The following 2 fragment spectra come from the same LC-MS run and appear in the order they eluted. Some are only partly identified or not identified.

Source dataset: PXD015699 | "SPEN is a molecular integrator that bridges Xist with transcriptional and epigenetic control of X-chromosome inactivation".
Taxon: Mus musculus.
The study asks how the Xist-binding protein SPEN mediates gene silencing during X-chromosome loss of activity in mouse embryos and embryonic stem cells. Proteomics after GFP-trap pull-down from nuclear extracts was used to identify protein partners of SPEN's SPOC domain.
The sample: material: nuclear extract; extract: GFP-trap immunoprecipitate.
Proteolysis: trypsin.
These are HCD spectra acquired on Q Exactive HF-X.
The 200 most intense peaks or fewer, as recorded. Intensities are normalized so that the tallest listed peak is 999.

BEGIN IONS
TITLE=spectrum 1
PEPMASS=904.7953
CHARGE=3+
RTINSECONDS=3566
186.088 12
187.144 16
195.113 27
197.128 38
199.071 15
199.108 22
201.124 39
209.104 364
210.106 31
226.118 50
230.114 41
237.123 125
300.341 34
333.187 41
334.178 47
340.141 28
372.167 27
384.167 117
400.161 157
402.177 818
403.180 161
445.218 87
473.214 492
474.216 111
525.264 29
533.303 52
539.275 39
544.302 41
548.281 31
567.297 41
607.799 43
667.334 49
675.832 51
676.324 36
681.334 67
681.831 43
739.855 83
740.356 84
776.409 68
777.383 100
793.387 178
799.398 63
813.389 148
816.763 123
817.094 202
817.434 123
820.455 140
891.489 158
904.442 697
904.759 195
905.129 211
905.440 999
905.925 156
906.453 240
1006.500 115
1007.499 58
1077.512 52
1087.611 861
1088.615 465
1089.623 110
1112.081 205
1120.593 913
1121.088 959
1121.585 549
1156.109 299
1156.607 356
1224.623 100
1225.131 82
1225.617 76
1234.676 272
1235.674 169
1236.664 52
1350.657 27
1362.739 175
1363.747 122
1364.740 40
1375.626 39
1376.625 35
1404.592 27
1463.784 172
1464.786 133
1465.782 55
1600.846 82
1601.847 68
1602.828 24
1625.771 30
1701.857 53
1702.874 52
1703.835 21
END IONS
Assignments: 333.19 -> y3+, 533.30 -> y5+, 820.46 -> y8+, 891.49 -> y9+, 1087.61 -> y11+, 544.30 -> y11++, 1234.68 -> y12+, 1362.74 -> y13+, 1463.78 -> y14+, 1600.85 -> y15+, 1120.59 -> y21++, 1156.11 -> y22++, 1224.62 -> y23++, 816.76 -> y23+++, 402.18 -> b3+, 473.21 -> b4+, 1350.66 -> b12+, 675.83 -> b12++, 739.86 -> b13++, 1625.77 -> b14+, 813.39 -> b14++, 1112.08 -> y21-NH3++, 384.17 -> b3-H2O+, 237.12 -> a2+, 445.22 -> a4+, 197.13 -> internal PV, 201.12 -> internal SI, 209.10 -> internal HA, 230.11 -> internal TQ, 372.17 -> internal YHA, 210.11 -> internal HA isotope, 403.18 -> b3+ isotope, 474.22 -> b4+ isotope, 740.36 -> b13++ isotope, 817.09 -> y23+++ isotope, 817.43 -> y23+++ 2nd isotope, 1088.62 -> y11+ isotope, 1089.62 -> y11+ 2nd isotope, 1121.09 -> y21++ isotope, 1121.59 -> y21++ 2nd isotope, 1156.61 -> y22++ isotope, 1225.13 -> y23++ isotope, 1235.67 -> y12+ isotope, 1363.75 -> y13+ isotope, 1364.74 -> y13+ 2nd isotope, 1464.79 -> y14+ isotope, 1465.78 -> y14+ 2nd isotope, 1601.85 -> y15+ isotope
Hits:
- TYHAPAQQ[+0.9840]LTHTQFPVASSISLASR: 45%
- TYHAPAQ[+0.9840]QLTHTQFPVASSISLASR: 45%
Too few site-determining ions to place the modification firmly.
Protein match: Msx2-interacting protein (Spen, Q62504)
Neutral mass: 2711.364 Da

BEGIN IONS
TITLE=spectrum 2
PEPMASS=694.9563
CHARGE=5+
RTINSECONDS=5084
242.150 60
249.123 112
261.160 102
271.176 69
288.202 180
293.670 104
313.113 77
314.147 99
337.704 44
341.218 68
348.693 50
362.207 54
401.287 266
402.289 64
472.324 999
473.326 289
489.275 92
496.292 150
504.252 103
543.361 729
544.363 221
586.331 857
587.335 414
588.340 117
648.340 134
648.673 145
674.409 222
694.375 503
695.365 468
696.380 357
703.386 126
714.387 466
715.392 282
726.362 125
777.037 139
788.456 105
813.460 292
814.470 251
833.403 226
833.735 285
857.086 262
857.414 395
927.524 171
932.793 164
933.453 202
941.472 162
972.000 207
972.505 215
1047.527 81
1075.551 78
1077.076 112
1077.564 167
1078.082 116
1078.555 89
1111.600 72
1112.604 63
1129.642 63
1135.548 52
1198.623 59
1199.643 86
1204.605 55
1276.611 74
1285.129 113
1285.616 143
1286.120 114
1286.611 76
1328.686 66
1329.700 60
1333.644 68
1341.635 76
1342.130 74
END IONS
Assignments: 288.20 -> y2+, 401.29 -> y3+, 472.32 -> y4+, 543.36 -> y5+, 674.41 -> y6+, 337.70 -> y6++, 788.46 -> y7+, 833.40 -> b22+++, 1285.13 -> b23++, 857.09 -> b23+++, 1341.64 -> b24++, 932.79 -> b25+++, 271.18 -> y2-NH3+, 1276.61 -> b23-NH3++, 242.15 -> internal QL, 261.16 -> internal LF, 341.22 -> internal QLV, 402.29 -> y3+ isotope, 473.33 -> y4+ isotope, 544.36 -> y5+ isotope, 833.74 -> b22+++ isotope, 857.41 -> b23+++ isotope, 1342.13 -> b24++ isotope
Hits:
- ETCQQLVEKPKDADSLFEHELGALNMAALLR via the M+1 peak: 90%
Elemental formula: C150H245N41O49S2
Cleavages seen: 8 of 30
Protein match: Zinc finger CCCH domain-containing protein 13 (Zc3h13, E9Q784)
Neutral mass: 3469.745 Da (M+1 peak)